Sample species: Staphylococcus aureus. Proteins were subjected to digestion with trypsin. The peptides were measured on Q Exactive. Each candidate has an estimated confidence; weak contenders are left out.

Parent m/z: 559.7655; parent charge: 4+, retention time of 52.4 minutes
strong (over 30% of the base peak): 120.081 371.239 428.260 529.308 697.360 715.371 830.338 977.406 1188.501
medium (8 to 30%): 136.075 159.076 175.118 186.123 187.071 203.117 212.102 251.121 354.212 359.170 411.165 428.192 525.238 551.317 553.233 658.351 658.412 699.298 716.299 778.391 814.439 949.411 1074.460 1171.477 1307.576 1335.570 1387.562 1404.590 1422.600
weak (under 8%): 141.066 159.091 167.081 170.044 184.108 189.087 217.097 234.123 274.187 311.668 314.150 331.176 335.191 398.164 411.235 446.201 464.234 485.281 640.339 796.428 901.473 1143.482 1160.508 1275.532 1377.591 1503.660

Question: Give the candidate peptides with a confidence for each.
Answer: FMHHYNFPNFSVGETGPVR (high, 99%)

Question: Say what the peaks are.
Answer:
y7	715.371
b7	977.406
y5	529.308
y4	428.260
b9	1188.501
imm F	120.081
b6	830.338
y7-H2O	697.360
y3	371.239
int(PN)	212.102
b11-H2O	1404.590
y6	658.351
a7	949.411
y1	175.118
y8	814.439
b10	1335.570
b8	1074.460
a10	1307.576
int(NFP)	359.170
b11	1422.600
int(TG)	159.076
b9-NH3	1171.477
b4	553.233
a2	251.121
y3-NH3	354.212
int(GE)	187.071
y3++	186.123
imm Y	136.075
a4	525.238
b5	716.299
int(PNFS)	446.201
a9	1160.508
y4-NH3	411.235
y6-H2O	640.339
y9	901.473
int(PN-CO)	184.108
int(TG-H2O)	141.066
y2	274.187
b12-H2O	1503.660
y8-H2O	796.428
b3-H2O	398.164

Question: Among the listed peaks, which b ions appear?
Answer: b4, b5, b6, b7, b8, b9, b10 and b11.